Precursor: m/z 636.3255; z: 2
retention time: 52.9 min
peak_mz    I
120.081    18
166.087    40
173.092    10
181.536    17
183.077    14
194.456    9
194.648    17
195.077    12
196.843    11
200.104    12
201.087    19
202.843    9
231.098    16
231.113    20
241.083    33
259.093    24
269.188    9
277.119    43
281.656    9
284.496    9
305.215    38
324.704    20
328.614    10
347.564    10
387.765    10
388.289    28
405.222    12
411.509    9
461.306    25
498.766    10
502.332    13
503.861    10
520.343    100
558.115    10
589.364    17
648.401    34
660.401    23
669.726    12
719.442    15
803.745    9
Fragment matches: 120.081 F immonium, 166.087 y1, 277.119 y2-H2O, 305.215 whole tag, 502.332 b2-H2O, 520.343 b2, 648.401 b3, 719.442 b4
ID: SK[TMTpro]QAEEEF (confidence 0.95)
Modifications: a TMTpro tag on K2 | Formula: C49[13C]7H87N11[15N]2O20 | Theoretical neutral mass: 1270.6366 Da | Error: -0.1 ppm | Matched intensity: 39% | Bonds covered: 4 of 7 | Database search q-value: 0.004 | Taxon: Mus musculus | Order not shown by the fragments: S1-K2

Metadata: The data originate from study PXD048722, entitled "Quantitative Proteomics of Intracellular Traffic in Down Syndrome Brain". The origin of the sample is Mus musculus. Sample conditions: strain: Ts65Dn x B6C3F1 offspring; material: cerebral cortex synaptic fraction; extract: Triton-insoluble synaptic fraction. Protein digestion was performed with trypsin. Mass spectrometer: Orbitrap Fusion.